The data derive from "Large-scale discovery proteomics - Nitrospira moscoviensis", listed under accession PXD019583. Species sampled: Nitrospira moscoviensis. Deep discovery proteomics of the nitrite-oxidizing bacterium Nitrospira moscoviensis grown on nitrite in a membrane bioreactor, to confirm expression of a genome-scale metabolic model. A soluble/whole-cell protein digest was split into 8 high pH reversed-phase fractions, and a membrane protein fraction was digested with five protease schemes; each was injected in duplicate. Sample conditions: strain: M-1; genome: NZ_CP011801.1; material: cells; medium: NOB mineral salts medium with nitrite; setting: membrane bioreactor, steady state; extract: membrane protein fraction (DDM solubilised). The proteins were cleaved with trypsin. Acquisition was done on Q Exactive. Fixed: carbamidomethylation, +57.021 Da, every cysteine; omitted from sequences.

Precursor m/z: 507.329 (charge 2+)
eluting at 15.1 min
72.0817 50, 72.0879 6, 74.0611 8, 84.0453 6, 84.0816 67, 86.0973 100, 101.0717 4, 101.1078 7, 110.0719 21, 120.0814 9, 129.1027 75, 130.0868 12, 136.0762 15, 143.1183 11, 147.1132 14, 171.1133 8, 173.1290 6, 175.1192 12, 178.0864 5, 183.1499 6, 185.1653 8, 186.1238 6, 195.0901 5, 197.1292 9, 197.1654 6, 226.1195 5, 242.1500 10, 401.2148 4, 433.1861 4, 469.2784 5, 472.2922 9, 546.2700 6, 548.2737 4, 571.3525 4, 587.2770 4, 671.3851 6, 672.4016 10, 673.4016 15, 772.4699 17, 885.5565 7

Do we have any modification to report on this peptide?
No, nothing to report.

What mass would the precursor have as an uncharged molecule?
Mass (neutral) 1012.643 Da, computed as (m/z − 1.00728) × 2.

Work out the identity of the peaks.
86.0973 = Imm-L/I, 84.0816 = Imm-K-17, 72.0817 = Imm-V, 772.4699 = y(7), 673.4016 = y(6), 175.1192 = y(1), 74.0611 = Imm-T, 885.5565 = y(8), 101.1078 = a(1)

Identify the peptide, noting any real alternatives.
KLVGILTNR
Chance of being right: 0.99

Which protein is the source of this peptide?
Inosine-5'-monophosphate dehydrogenase (guaB, A0A0K2G9X3), residues 129 to 137.